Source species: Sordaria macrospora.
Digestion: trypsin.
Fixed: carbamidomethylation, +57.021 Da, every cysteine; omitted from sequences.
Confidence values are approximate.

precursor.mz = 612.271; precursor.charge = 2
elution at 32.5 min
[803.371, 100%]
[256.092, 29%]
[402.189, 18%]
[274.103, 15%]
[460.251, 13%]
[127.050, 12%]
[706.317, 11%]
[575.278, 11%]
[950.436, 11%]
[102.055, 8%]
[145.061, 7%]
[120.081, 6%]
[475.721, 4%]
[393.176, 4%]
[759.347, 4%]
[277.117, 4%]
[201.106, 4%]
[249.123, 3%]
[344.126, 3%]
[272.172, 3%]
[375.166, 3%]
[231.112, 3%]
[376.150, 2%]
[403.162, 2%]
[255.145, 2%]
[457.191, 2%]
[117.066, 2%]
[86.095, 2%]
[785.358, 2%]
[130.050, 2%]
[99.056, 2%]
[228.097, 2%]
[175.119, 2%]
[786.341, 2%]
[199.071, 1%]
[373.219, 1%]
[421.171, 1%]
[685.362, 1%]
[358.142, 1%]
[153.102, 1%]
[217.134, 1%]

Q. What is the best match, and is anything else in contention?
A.
* GSEFPMDSTPR | 99%

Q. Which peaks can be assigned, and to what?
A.
y1+ 175.119
y2+ 272.172
y3+ 373.219
y4+ 460.251
y5+ 575.278
y6+ 706.317
y7+ 803.371
y7++ 402.189
y8+ 950.436
y8++ 475.721
b2+ 145.061
b3+ 274.103
b4+ 421.171
y2-NH3+ 255.145
y7-H2O+ 785.358
y7-NH3+ 786.341
b2-H2O+ 127.050
b3-H2O+ 256.092
b4-H2O+ 403.162
a2+ 117.066
a4+ 393.176
int. EF-CO 249.123
int. EF 277.117
int. PMD 344.126
Imm-E 102.055
Imm-F 120.081